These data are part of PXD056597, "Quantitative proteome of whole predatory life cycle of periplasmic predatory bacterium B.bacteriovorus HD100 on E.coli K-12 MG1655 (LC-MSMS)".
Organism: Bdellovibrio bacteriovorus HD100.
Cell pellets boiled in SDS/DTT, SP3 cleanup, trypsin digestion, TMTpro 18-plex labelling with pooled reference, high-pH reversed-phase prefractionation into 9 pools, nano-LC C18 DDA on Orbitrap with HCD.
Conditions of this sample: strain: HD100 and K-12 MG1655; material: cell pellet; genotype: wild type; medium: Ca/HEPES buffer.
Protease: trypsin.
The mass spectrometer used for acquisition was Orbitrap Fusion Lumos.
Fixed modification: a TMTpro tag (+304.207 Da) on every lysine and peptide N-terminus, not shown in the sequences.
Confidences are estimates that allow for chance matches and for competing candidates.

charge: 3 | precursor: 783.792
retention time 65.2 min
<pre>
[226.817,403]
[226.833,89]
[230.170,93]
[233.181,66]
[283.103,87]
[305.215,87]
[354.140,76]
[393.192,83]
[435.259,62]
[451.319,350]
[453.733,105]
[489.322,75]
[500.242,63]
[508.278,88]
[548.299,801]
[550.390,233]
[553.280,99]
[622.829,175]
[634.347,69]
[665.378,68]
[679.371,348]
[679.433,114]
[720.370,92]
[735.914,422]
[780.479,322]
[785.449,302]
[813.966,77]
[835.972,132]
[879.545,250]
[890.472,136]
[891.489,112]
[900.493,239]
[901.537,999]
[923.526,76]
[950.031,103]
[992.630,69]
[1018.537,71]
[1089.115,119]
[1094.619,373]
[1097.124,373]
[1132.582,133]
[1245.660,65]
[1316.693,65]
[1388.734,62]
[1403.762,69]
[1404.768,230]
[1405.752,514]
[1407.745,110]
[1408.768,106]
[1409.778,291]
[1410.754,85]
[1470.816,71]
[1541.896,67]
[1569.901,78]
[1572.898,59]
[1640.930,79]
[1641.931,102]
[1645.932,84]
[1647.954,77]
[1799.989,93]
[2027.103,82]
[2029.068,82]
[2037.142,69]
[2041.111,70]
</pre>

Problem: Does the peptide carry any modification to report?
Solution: None to report.

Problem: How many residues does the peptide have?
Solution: It has 15 residues.

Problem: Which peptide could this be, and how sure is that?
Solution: QDPVRDQTLIVTEVK
Certainty: confident

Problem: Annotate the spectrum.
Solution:
y13^2+: 901.537
b2: 548.299
b10^2+: 735.914
y1: 451.319
b9^2+: 679.371
y4: 780.479
b11^2+: 785.449
y5: 879.545
b13^2+: 900.493
y2: 550.390
b8^2+: 622.829
b12^2+: 835.972
y3: 679.433
b13-18^2+: 891.489
b14^2+: 950.031
b13: 1799.989
b6^2+: 508.278
intact tag: 305.215
b11: 1569.901
b10: 1470.816
y6: 992.630
a11: 1541.896
Another precursor seems to contribute: GGGTGTNGQALNQGIIVDMSR, charge 3, m/z 784.08; its peaks: y3 393.192, b5 634.347, y6 720.370, y8 890.472, y9 1018.537, y10 1132.582, y11 1245.660, y12 1316.693